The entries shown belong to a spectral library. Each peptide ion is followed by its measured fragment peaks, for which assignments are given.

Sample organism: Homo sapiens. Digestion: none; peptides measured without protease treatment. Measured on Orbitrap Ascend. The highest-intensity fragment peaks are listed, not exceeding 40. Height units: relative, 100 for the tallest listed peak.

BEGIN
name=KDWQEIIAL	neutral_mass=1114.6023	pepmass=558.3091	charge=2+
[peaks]
120.081 = 18;
129.102 = 11;
132.102 = 29 <y1>;
136.076 = 30;
157.134 = 8;
159.092 = 6 <Imm-W>;
166.087 = 8;
185.129 = 4 <y2-H2O>;
188.071 = 7;
193.097 = 8;
199.181 = 4;
203.139 = 40 <y2>;
207.113 = 4;
277.119 = 4;
295.166 = 10;
386.703 = 4;
400.702 = 6 <b6(2+)>;
687.310 = 39 <b5>;
692.335 = 4;
706.404 = 5;
710.354 = 4;
772.404 = 5 <a6>;
782.387 = 9 <b6-H2O>;
783.374 = 10 <b6-NH3>;
792.400 = 5;
800.395 = 100 <b6>;
820.393 = 27;
859.495 = 4;
871.427 = 5;
885.489 = 8 <a7>;
886.436 = 16;
890.369 = 5;
895.459 = 6;
913.479 = 72 <b7>;
955.461 = 6;
956.441 = 4;
983.462 = 8;
984.509 = 26 <b8>;
1001.533 = 14;
1097.528 = 11
END
P(correct): 0.99